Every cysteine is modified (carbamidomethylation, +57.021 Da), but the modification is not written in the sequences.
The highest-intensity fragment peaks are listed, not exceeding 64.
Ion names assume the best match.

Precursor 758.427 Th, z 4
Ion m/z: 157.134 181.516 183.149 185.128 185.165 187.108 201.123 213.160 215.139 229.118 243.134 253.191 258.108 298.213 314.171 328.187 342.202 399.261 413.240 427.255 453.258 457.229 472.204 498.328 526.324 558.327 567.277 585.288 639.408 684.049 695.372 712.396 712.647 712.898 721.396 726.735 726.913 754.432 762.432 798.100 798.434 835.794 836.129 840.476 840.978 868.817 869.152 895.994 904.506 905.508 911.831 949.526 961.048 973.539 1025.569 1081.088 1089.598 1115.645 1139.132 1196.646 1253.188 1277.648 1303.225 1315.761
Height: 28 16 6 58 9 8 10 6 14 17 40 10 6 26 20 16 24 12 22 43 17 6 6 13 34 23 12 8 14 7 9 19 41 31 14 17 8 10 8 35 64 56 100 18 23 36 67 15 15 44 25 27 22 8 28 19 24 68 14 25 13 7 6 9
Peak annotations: 157.134 [a2] | 185.128 [b2] | 185.165 [int(VL-CO)] | 201.123 [int(SI)] | 213.160 [int(VL)] | 215.139 [int(LE-CO)] | 229.118 [int(EV)] | 243.134 [int(LE)] | 258.108 [int(QE)] | 298.213 [b3] | 314.171 [int(ALE)] | 328.187 [int(VLD)] | 342.202 [int(LEV)] | 399.261 [a4] | 413.240 [int(ALEV)] | 427.255 [b4] | 453.258 [y8 2+] | 457.229 [int(EVLD)] | 472.204 [int(DVQE)] | 498.328 [a5] | 526.324 [b5] | 558.327 [y10 2+] | 567.277 [y5] | 639.408 [b6] | 684.049 [y19 3+] | 695.372 [y6] | 712.396 [y26 4+] | 712.647 [y26 4+ isotope] | 712.898 [y26 4+ 2nd isotope] | 726.735 [y20 3+] | 726.913 [y13 2+] | 754.432 [b7] | 762.432 [y14 2+] | 798.100 [y22 3+] | 798.434 [y22 3+ isotope] | 835.794 [y23 3+] | 836.129 [y23 3+ isotope] | 840.476 [y16 2+] | 840.978 [y16 2+ isotope] | 868.817 [y24 3+] | 869.152 [y24 3+ isotope] | 895.994 [y17-NH3 2+] | 904.506 [y17 2+] | 905.508 [y8] | 911.831 [y25 3+] | 949.526 [y26 3+] | 961.048 [y18 2+] | 1025.569 [y19 2+] | 1081.088 [y20-NH3 2+] | 1089.598 [y20 2+] | 1115.645 [y10] | 1139.132 [y21 2+] | 1196.646 [y22 2+] | 1253.188 [y23 2+] | 1315.761 [y12]
Top candidate: LALEVLDVQELQGVAHSIPLPIKGEAYK (confidence 0.99)
Modifications: none
Calculated mass: 3029.6801 Da
Matched intensity: 94%
Organism: Chlamydomonas reinhardtii
Observed mass: 3029.679 Da
Order not fixed by the main ion series: L1-A2, G13-V14, S17-I18, P19-L20, P21-I22, G24-K28

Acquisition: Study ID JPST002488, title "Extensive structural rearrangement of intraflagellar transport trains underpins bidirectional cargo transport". The biological source of the sample is Chlamydomonas reinhardtii. Sample conditions: strain: CC-4422 (dhc1b-3, mt+); genotype: dhc1b-3 temperature-sensitive dynein-2 heavy chain mutant; material: cilia; treatment: 34 °C for 10 hours, in situ DSSO cross-linking; medium: Tris-acetate-phosphate (TAP); extract: DSSO cross-linked peptides, size exclusion chromatography fraction; fraction: SEC B2. Proteolytic enzyme: trypsin. Note that the instrument was Orbitrap Eclipse.